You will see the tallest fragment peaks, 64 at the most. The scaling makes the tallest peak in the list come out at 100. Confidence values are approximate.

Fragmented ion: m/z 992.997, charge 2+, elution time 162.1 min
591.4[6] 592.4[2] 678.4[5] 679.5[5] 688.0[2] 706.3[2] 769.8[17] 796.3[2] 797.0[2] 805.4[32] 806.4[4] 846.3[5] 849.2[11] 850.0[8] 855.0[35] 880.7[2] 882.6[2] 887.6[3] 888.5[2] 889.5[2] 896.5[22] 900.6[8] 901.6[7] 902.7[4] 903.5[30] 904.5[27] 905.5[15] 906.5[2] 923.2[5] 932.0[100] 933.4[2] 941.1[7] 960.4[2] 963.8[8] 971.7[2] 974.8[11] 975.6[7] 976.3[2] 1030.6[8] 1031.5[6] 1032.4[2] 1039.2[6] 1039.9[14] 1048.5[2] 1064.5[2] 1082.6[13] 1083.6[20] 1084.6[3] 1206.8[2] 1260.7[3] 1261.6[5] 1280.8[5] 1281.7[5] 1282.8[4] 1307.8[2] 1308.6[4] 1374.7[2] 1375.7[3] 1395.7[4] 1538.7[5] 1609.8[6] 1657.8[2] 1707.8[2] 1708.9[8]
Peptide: (tmt)-VDFSPQPPYNYAVTAS (90%)
PTMs: a TMT 6/10/11-plex tag on the N-terminus
Chemical formula: C89[13C]4H134N19[15N]O28
Matched intensity: 12%
From protein: U3 small nucleolar RNA-associated protein 15 homolog (UTP15, Q8TED0)
Protein positions: 44-59
Taxon: Homo sapiens
Peaks accounted for: 591.4 (b3); 592.4 (b3 isotope); 678.4 (b4); 903.5 (b6); 1082.6 (y10); 1260.7 (b9); 1307.8 (y12); 1374.7 (b10); 1707.8 (b13)

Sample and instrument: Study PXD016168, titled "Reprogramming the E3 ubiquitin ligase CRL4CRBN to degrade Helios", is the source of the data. The origin of the sample is Homo sapiens. Sample conditions: run type: fraction series; strain: Jurkat; material: cells; health: T-cell acute lymphoblastic leukemia cell line; time: 4 hours; tmt channels: vehicle (DMSO) x3, ALV1 1 µM, ALV2 1 µM; fraction: 24. Protein cleavage by trypsin. Instrument: Orbitrap Fusion Lumos, CID. MS2 resolution: low (0.5 m/z tolerance).